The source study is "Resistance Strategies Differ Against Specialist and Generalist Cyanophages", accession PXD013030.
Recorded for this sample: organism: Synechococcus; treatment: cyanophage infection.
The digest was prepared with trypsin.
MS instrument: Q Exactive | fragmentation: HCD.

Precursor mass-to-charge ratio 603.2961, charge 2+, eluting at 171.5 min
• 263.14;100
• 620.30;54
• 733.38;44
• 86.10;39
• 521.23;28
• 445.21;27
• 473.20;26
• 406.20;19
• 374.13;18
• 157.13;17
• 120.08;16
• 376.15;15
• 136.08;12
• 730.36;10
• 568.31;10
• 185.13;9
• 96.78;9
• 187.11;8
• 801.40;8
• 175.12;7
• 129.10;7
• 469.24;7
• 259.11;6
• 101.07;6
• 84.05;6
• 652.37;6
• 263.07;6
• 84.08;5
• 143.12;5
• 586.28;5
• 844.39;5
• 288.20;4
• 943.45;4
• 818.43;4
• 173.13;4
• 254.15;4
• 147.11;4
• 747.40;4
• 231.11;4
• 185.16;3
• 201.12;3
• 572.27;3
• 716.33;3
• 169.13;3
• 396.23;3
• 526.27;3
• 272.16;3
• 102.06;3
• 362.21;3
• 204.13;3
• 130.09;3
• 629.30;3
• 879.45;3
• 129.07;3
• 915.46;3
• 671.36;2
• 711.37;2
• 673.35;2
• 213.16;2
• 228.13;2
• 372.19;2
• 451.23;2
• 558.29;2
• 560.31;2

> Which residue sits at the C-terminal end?
R, that is, arginine.

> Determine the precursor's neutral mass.
Multiplying (m/z − 1.00728) by 2 gives a neutral mass of 1204.578 Da.

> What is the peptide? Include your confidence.
(pyro)-QFDVIVDSSGR 99%

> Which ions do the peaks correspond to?
84.05 is a_1 | 86.10 is L/I immonium | 101.07 is Q immonium | 120.08 is F immonium | 175.12 is y_1 | 185.16 is VI-28 internal | 213.16 is VI internal | 231.11 is a_2 | 259.11 is b_2 | 374.13 is b_3 | 406.20 is y_4 | 445.21 is a_4 | 473.20 is b_4 | 521.23 is y_5 | 586.28 is b_5 | 620.30 is y_6 | 733.38 is y_7

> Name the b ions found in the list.
b2, b3, b4 and b5.

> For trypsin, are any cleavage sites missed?
None present.

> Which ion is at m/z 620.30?
The peak at m/z 620.30 is y_6: the last 6 residues (VDSSGR), charge 1+.

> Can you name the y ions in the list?
y1, y4, y5, y6 and y7.